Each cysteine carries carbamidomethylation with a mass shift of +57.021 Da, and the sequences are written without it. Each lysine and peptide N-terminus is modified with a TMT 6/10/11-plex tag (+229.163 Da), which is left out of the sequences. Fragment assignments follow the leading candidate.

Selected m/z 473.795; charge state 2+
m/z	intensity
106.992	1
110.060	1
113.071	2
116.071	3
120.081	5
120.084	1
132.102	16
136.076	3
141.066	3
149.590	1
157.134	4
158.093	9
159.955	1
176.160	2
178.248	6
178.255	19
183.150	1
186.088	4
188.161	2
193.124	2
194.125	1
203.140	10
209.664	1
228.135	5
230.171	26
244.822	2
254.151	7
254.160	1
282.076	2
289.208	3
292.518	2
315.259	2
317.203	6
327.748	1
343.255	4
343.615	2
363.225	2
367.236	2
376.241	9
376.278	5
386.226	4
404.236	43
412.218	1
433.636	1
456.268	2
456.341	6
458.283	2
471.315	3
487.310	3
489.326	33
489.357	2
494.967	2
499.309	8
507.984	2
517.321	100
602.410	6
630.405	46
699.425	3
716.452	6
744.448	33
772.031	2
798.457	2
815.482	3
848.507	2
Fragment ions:
132.102 → y1+ +L
203.140 → y2+ +A
317.203 → b1+ +S
404.236 → b2+ +S
517.321 → b3+ +L
630.405 → b4+ +L
744.448 → b5+ +N
815.482 → b6+ +A
386.226 → b2-H2O+
499.309 → b3-H2O+
798.457 → b6-NH3+
289.208 → a1+
376.241 → a2+
489.326 → a3+
602.410 → a4+
716.452 → a5+
158.093 → int. NA-CO
186.088 → int. NA
228.135 → int. LN
230.171 → cleaved tag
Putative peptide: SSLLNAL - confident, 98%
Mods: only the fixed ones
Chemical formula: C39[13C]4H76N9[15N]O13
Calculated monoisotopic mass: 945.5698 Da
Intensity explained: 75%
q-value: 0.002
Source protein: tRNA modification GTPase MnmE (mnmE, Q24M98)
Organism: Desulfitobacterium hafniense
Precursor neutral mass: 945.575 Da
Peptide ends: one end was not made by the enzyme

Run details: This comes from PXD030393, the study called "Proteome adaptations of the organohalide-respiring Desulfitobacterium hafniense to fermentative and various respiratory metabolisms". The sample derives from Desulfitobacterium hafniense DCB-2. Proteolytic enzyme: trypsin. Mass spectrometer Orbitrap Fusion Lumos, fragmentation HCD.